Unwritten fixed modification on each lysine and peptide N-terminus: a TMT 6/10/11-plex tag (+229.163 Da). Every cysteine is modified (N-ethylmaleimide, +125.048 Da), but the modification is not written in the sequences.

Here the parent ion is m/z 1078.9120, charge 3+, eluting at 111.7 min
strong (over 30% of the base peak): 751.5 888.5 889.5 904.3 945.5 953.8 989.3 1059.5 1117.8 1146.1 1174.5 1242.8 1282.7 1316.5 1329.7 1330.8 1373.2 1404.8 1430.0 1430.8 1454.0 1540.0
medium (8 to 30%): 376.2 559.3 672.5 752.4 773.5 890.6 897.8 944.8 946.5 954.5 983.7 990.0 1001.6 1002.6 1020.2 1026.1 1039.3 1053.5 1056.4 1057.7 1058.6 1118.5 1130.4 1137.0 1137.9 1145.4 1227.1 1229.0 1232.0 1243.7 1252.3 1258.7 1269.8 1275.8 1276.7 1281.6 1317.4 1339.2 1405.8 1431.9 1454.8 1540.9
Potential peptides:
  VVMITGDNPLTACHVAQELHFIDK - 99%
Modifications: only the fixed ones
Calculated mass: 3233.6983 Da
Bonds covered: 17 of 23
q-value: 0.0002
Precursor neutral mass: 3233.714 Da
Fragment annotation:
| m/z | ion |
|---|---|
| 1329.7 | y9+ |
| 953.8 | b15++ or b23+++ |
| 1146.1 | y17++ |
| 1174.5 | b19++ |
| 1117.8 | b18++ |
| 1242.8 | b20++ |
| 945.5 | b7+ |
| 1316.5 | b21++ |
| 1059.5 | b8+ |
| 989.3 | b16++ |
| 904.3 | b14++ |
| 1330.8 | y9+ iso1 |
| 1373.2 | b22++ |
| 888.5 | y5+ |
| 1454.0 | y23++ |
| 751.5 | y4+ |
| 1001.6 | y6+ |
| 376.2 | y1+ |
| 1269.8 | b10+ |
| 983.7 | y14++ |
| 946.5 | b7+ iso1 |
| 1232.0 | y19++ |
| 1258.7 | y8+ |
| 752.4 | y4+ iso1 |
| 897.8 | y12++ |
| 773.5 | b5+ |
| 672.5 | b4+ |
| 559.3 | b3+ |

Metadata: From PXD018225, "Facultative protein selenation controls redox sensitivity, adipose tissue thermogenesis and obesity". The sample was prepared from Mus musculus. The protease here was trypsin. Acquisition: CID on LTQ Orbitrap Velos. Fragment m/z values are accurate only to about 0.5.